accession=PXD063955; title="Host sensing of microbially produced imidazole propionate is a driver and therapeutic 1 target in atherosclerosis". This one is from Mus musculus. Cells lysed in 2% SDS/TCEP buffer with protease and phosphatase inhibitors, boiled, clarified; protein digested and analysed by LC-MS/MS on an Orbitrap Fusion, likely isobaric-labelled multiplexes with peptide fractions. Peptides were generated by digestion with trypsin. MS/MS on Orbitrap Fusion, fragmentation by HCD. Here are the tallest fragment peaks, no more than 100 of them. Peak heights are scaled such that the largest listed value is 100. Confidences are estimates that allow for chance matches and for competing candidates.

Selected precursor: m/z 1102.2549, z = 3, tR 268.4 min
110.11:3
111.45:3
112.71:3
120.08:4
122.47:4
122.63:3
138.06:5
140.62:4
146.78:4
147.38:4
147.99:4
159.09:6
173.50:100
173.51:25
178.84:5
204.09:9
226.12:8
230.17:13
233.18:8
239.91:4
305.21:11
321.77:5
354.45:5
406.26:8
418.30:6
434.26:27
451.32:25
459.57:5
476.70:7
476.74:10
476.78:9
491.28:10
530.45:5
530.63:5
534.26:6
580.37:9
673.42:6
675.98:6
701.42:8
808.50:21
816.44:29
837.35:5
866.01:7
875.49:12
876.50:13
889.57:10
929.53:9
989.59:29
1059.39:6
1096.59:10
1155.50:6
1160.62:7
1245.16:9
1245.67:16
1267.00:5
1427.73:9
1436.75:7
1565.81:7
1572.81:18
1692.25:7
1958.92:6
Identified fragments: y(1) +K[+304.2071] 451.32, y(2) +E 580.37, y(5) +PVI 889.57, y(11)(2+) 808.50, y(12)(2+) +D 866.01, y(19)(2+) 1245.16, b(1) +[+304.2071]-E 434.26, b(2) +G 491.28, b(4) +PI 701.42, b(5) +D 816.44, b(6) +L 929.53, b(23)(2+) 1427.73, a(1) 406.26, a(4) 673.42, prec-17(3+) 1096.59, imm. W 159.09, cleaved tag 305.21, y(19)(2+) isotope 1245.67
Plausible peptides:
#1 [+304.2071]-EGPIDLGAC[+57.0215]NQDDWITAVRPVIEK[+304.2071]	90%
Chemical formula: C133[13C]14H236N34[15N]4O45S
Protein: Ubiquitin carboxyl-terminal hydrolase isozyme L5 (Uchl5, Q9WUP7)
Position in protein: 183-206
Protein's organism: Mus musculus